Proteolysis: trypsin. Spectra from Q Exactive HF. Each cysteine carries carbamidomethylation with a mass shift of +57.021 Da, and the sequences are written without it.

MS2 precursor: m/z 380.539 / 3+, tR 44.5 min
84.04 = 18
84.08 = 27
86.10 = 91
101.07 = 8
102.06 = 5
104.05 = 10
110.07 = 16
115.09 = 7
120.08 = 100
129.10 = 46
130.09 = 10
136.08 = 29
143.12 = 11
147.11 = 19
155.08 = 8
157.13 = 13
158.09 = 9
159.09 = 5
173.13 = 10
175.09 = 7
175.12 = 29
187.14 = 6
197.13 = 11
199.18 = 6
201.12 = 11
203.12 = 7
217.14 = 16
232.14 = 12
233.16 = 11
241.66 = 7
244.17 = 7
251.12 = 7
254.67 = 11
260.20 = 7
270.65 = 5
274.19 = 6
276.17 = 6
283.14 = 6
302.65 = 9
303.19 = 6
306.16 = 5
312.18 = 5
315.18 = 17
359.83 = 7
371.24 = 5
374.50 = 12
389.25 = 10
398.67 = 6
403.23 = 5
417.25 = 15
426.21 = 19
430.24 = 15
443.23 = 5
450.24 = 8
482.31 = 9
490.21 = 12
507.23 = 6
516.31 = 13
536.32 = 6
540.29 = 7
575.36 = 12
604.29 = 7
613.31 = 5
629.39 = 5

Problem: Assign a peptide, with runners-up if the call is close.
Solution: FKLFPQM(+15.99)GR
Certainty: 99%

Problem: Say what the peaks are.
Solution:
| m/z | ion |
|---|---|
| 175.12 | y1 +R |
| 232.14 | y2 +G |
| 507.23 | y4 +QM(+15.99) |
| 604.29 | y5 +P |
| 302.65 | y5 2+ |
| 251.12 | y6 3+ +F |
| 276.17 | b2 +FK |
| 389.25 | b3 +L |
| 536.32 | b4 +F |
| 158.09 | y1-NH3 |
| 315.18 | y3-CH4SO |
| 443.23 | y4-CH4SO |
| 490.21 | y4-NH3 |
| 540.29 | y5-CH4SO |
| 270.65 | y5-CH4SO 2+ |
| 371.24 | b3-H2O |
| 84.04 | imm Q-NH3 |
| 84.08 | imm K-NH3 |
| 86.10 | imm L/I |
| 101.07 | imm Q |
| 104.05 | imm M |
| 120.08 | imm F |